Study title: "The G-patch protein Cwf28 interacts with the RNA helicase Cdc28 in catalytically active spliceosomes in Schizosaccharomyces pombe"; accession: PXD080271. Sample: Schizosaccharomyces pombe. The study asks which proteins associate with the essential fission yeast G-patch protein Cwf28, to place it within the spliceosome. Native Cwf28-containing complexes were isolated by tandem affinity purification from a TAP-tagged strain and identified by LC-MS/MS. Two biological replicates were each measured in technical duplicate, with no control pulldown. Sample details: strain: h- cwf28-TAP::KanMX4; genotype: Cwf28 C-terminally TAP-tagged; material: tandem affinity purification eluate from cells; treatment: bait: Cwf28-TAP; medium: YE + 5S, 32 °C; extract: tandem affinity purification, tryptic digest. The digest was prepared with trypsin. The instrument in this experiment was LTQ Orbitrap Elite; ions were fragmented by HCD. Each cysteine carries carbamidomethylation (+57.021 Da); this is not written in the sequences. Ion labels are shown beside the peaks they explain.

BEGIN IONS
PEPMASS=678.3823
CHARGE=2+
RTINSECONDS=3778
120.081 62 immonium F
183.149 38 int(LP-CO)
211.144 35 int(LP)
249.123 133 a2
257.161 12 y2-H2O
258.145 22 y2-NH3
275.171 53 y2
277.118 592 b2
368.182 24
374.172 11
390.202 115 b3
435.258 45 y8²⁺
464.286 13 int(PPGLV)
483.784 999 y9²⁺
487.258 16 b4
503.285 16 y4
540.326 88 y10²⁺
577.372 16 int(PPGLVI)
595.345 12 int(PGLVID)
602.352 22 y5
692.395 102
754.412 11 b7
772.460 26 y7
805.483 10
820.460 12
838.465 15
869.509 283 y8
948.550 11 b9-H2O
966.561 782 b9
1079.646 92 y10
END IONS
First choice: FELPPGLVIDQK, probability 99%
PTMs: none; Monoisotopic mass: 1354.7497 Da; Share of listed intensity explained: 95%; Cleavages seen: 8 of 11; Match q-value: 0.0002; Organism: Schizosaccharomyces pombe; Neutral mass: 1354.750 Da